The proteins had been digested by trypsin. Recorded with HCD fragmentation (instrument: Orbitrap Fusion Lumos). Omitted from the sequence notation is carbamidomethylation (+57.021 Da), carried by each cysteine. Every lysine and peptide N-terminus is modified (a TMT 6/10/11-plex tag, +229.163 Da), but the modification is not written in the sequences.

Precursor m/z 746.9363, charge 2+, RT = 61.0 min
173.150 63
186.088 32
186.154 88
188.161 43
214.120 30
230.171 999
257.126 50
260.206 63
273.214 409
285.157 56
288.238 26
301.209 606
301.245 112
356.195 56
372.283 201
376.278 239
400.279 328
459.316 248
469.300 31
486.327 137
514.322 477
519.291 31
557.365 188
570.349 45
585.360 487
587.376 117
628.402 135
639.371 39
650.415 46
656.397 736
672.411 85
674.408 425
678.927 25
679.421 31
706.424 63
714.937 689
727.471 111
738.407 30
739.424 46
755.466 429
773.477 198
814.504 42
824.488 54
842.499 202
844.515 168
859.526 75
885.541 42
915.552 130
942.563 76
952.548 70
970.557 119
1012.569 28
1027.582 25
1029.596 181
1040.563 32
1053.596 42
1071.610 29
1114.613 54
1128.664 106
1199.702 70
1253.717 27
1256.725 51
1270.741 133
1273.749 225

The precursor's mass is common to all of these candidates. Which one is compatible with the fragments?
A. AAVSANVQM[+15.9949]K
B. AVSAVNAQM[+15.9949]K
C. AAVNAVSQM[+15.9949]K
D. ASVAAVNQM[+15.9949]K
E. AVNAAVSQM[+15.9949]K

Best fit: E

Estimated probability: 99%
Assigned peaks:
376.278  y1
738.407  y4
301.209  b1
400.279  b2
514.322  b3
585.360  b4
656.397  b5
755.466  b6
842.499  b7
970.557  b8
459.316  y2-CH4SO
587.376  y3-CH4SO
674.408  y4-CH4SO
773.477  y5-CH4SO
844.515  y6-CH4SO
915.552  y7-CH4SO
1029.596  y8-CH4SO
1128.664  y9-CH4SO
639.371  b5-NH3
824.488  b7-H2O
952.548  b8-H2O
1053.596  b9-CH4SO
273.214  a1
372.283  a2
486.327  a3
557.365  a4
628.402  a5
727.471  a6
814.504  a7
942.563  a8
714.937  precursor-CH4SO²⁺
186.088  int. NA
214.120  int. VN
257.126  int. NAA
285.157  int. VNA
356.195  int. VNAA
230.171  tag ion